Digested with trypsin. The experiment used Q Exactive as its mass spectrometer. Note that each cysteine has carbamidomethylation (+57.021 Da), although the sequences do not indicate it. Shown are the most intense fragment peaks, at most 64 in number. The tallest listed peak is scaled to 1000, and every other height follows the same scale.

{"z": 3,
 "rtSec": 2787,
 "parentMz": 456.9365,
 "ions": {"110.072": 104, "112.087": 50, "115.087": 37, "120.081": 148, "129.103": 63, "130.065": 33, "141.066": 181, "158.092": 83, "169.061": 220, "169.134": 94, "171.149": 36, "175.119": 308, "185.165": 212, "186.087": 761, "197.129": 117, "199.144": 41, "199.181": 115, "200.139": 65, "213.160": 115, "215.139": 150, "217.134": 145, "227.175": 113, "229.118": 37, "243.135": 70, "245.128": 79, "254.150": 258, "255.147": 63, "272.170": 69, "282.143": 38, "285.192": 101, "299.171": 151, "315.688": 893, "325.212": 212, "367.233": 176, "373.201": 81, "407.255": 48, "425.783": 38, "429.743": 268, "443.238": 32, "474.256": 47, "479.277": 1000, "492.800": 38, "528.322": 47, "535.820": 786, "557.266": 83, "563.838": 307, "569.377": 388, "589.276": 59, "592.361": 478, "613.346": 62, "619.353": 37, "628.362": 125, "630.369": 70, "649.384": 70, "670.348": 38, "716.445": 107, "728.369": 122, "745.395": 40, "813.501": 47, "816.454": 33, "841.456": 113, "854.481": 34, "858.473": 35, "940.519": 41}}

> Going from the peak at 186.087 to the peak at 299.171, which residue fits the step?
The step is 113.084; leucine or isoleucine (L/I) has residue mass 113.084 and matches it.

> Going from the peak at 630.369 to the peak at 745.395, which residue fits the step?
The spacing comes out at 115.026. That corresponds to aspartate (D), residue mass 115.027.

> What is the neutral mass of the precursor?
1367.788 Da, calculated as (m/z − 1.00728) × 3.

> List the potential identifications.
ANLLVLDGLRER
How sure: 99%

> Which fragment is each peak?
479.277 -> y_8^2; 315.688 -> y_5^2; 535.820 -> y_9^2; 186.087 -> b_2; 592.361 -> y_10^2; 175.119 -> y_1; 429.743 -> y_7^2; 169.061 -> b_2-NH3; 185.165 -> internal LV-CO; 299.171 -> b_3; 728.369 -> y_6-NH3; 213.160 -> internal LV; 199.181 -> internal LL-CO; 227.175 -> internal LL; 841.456 -> y_7-NH3; 158.092 -> a_2; 373.201 -> y_6^2; 630.369 -> y_5; 649.384 -> y_11^2; 613.346 -> y_5-NH3; 112.087 -> imm(R-NH3); 940.519 -> y_8-NH3; 745.395 -> y_6; 282.143 -> b_3-NH3; 229.118 -> internal LD; 858.473 -> y_7; 443.238 -> y_3-NH3

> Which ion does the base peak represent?
What appears at m/z 479.277 is y_8^2, namely the last 8 residues (VLDGLRER), charge 2+.

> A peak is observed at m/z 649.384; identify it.
m/z 649.384 is labelled y_11^2, which refers to the last 11 residues (NLLVLDGLRER), charge 2+.